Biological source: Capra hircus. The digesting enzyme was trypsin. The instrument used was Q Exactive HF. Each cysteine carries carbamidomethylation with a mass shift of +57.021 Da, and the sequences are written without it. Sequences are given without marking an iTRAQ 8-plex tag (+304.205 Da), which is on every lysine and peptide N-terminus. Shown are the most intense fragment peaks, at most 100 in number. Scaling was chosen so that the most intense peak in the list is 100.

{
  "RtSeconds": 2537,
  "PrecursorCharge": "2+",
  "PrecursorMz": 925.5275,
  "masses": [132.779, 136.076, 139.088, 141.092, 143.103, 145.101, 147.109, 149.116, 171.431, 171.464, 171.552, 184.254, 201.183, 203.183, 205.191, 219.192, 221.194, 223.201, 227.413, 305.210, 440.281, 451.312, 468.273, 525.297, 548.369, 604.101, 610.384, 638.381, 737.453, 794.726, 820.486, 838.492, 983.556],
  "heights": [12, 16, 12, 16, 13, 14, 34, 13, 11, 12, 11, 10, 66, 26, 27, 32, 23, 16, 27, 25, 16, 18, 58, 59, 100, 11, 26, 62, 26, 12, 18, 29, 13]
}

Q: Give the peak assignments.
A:
136.08,immonium Y
305.21,tag ion
440.28,a1
451.31,y1
468.27,b1
525.30,b2
548.37,y2
610.38,a3
638.38,b3
737.45,b4
820.49,b5-H2O
838.49,b5
983.56,b6-H2O

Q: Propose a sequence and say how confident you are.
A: YGLVTYATEPK
Certainty: 99%

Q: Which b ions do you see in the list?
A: b1, b2, b3, b4 and b5.

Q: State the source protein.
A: Complement factor B (A0A8C2S4V6), residues 337 to 347; number of other genes with the same peptide: 2.